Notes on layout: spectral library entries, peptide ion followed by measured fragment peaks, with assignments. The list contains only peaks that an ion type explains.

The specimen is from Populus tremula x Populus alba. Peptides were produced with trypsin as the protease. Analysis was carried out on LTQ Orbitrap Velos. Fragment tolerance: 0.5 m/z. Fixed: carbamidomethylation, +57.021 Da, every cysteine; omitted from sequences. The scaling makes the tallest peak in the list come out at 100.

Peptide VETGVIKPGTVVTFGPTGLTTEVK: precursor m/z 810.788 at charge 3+
476.2 5 y4
575.4 4 y11++
577.4 5 y5
599.3 4 b6
625.8 6 y12++
743.7 9 b15++
775.7 100 y15++
783.7 10 b16-NH3++
945.6 34 y9
946.5 19 y9 M+1
1002.6 27 y10
1003.6 11 y10 M+1
1101.8 9 y22++
1149.6 7 y11
Confidence in the match: 99%